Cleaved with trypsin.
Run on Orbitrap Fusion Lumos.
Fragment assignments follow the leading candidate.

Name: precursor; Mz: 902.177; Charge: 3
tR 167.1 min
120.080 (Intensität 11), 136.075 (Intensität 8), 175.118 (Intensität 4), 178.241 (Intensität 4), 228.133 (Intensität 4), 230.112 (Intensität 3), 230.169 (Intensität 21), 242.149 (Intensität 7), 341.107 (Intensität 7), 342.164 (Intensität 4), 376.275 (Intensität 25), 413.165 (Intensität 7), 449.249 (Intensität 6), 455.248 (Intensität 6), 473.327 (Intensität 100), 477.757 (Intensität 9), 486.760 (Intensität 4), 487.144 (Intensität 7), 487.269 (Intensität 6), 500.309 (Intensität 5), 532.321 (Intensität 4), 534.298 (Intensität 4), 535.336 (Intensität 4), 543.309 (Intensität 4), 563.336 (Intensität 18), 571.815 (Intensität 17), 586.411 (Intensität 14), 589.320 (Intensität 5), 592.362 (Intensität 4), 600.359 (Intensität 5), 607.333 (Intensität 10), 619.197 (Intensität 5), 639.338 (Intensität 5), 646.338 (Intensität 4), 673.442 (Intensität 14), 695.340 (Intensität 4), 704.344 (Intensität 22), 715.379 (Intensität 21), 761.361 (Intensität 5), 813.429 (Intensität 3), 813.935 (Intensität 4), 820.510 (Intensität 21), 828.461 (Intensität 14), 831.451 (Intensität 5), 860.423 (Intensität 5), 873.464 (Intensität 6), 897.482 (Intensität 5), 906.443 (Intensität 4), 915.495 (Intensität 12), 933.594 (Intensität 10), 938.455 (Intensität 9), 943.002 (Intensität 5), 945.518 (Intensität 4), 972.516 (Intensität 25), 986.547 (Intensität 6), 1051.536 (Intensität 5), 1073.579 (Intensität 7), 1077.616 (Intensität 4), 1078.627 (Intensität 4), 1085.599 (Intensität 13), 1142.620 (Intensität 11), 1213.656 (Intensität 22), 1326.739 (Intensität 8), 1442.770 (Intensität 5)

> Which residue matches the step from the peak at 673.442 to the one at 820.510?
Observed difference: 147.068. Matching residue: phenylalanine (F). Residue mass: 147.068.

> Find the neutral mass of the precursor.
Neutral mass = 3 × (m/z − 1.00728) = 2703.509 Da.

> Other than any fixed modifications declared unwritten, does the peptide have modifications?
Yes, the following: a TMT 6/10/11-plex tag on the N-terminus and a TMT 6/10/11-plex tag on K22.

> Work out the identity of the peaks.
376.275 y1, 473.327 y2, 586.411 y3, 673.442 y4, 820.510 y5, 933.594 y6, 487.269 b3, 600.359 b4, 715.379 b5, 828.461 b6, 915.495 b7, 972.516 b8, 1085.599 b9, 1142.620 b10, 1213.656 b11, 1326.739 b12, 897.482 b7-H2O, 228.133 internal GLG, 230.112 internal TQ, 242.149 internal QL, 120.080 Imm-F, 230.169 intact tag

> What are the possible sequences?
(+229.16)-EGALDLSGLGAIDTTQLFSLPK(+229.16) 0.99